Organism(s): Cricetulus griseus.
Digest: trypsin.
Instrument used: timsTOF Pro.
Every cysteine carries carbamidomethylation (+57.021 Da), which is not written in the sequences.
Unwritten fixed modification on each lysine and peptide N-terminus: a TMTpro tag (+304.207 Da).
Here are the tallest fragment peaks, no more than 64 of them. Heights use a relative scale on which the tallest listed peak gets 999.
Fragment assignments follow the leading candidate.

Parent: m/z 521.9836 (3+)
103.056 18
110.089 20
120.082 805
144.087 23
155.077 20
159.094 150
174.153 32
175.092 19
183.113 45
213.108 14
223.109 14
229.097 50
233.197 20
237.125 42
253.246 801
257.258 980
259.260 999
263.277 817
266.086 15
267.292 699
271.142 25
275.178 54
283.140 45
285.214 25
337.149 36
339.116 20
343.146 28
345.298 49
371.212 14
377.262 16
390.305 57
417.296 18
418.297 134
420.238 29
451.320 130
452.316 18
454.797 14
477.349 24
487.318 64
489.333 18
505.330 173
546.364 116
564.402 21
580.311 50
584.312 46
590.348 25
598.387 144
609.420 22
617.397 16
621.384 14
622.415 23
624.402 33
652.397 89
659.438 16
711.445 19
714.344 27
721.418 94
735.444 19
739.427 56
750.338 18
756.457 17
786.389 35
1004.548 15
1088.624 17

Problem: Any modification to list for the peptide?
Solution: No modification to report.

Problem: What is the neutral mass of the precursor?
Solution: The m/z less the proton mass (1.00728), all multiplied by 3, is 1562.929 Da.

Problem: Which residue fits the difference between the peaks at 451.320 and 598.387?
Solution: The match is phenylalanine (F): gap 147.067, residue mass 147.068.

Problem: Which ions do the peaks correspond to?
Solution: y1 (451.320), y2 (598.387), b1 (418.297), b2 (505.330), b3 (652.397), b4 (739.427), b2-18 (487.318), b4-18 (721.418), a1 (390.305), a3 (624.402), imm. F (120.082)

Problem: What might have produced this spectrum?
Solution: LSFSQVFK, probability 99%